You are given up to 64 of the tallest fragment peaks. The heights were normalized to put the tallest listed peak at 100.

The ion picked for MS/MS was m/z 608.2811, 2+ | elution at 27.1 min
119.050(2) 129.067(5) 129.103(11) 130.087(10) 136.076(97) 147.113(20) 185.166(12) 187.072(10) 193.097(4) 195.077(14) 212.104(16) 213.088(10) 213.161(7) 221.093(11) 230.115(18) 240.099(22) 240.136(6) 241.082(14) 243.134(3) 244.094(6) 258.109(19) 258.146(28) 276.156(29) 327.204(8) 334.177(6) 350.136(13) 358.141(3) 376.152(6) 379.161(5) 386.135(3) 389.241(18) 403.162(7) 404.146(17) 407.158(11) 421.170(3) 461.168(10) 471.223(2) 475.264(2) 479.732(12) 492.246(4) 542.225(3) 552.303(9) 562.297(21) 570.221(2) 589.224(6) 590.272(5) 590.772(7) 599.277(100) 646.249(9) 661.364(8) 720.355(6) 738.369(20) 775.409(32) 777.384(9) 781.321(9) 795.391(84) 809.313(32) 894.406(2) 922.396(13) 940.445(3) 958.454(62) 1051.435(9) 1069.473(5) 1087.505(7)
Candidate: QQ[Deamidated]YGEGYIEK
Assignment confidence: high, 98%
Next best: none in contention
Chemical formula: C54H78N12O20
Share of listed intensity explained: 80%
Taxon: Homo sapiens
Stretches of unproven order: E5-G6
Peaks accounted for:
147.113  y1
276.156  y2
389.241  y3
552.303  y4
738.369  y6
795.391  y7
958.454  y8
479.732  y8(2+)
1087.505  y9
258.109  b2
421.170  b3
129.103  y1-H2O
130.087  y1-NH3
258.146  y2-H2O
720.355  y6-H2O
777.384  y7-H2O
940.445  y8-H2O
471.223  y8-NH3(2+)
240.099  b2-H2O
241.082  b2-NH3
403.162  b3-H2O
404.146  b3-NH3
461.168  b4-NH3
589.224  b5-H2O
646.249  b6-H2O
809.313  b7-H2O
922.396  b8-H2O
1051.435  b9-H2O
230.115  a2
599.277  precursor-H2O(2+)
187.072  int GE
193.097  int YG-CO
221.093  int YG
243.134  int IE
244.094  int GEG
334.177  int GYI
350.136  int Q[Deamidated]YG
407.158  int YGEG
136.076  imm. Y

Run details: Sampled organism(s): Homo sapiens. Protein digestion was performed with trypsin. Fragment ions were generated by HCD.